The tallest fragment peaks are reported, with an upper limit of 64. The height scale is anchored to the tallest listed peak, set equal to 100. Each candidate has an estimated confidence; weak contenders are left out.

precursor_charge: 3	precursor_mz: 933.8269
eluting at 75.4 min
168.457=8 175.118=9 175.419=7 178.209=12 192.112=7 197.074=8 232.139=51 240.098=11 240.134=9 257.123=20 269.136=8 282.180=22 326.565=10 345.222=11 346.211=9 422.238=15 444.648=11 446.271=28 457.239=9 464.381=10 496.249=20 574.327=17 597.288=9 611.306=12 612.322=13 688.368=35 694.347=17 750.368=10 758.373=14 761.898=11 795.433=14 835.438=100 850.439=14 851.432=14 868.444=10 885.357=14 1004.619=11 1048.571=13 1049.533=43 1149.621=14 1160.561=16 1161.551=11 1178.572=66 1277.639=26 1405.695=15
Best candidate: VSLPAAGAQGTITVQQVEDVFNQTLGR (strong)
Monoisotopic mass: 2798.4563 Da; Precursor error: +0.9 ppm; Explained intensity: 71%; From protein: Protein-export membrane protein SecF (secF, I7G111); Protein positions: 96-122; Taxon: Mycolicibacterium smegmatis; Observed mass: 2798.459 Da; Order not fixed by the main ion series: V1-Q9, G10-Q15, D19-V20
Peak assignments:
mz,ion
175.12,y1
232.14,y2
240.13,int(PAA)
257.12,int(QQ)
282.18,b3-H2O
345.22,y3
446.27,y4
457.24,int(TVQQ)
496.25,int(PAAGAQ)
574.33,y5
688.37,y6
694.35,y12-H2O(2+)
758.37,y13-H2O(2+)
795.43,b9
835.44,y7
1048.57,b12-H2O
1049.53,y9
1149.62,b13-H2O
1160.56,y10-H2O
1161.55,y10-NH3
1178.57,y10
1277.64,y11
1405.70,y12

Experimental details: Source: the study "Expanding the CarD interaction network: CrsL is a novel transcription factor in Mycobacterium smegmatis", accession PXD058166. The sample comes from Mycolicibacterium smegmatis. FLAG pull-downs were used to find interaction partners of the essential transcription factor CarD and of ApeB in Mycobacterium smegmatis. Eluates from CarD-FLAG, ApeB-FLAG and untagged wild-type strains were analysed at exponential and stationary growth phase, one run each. Proteolysis was carried out with trypsin. Fragmentation: HCD; instrument: Orbitrap Fusion Lumos.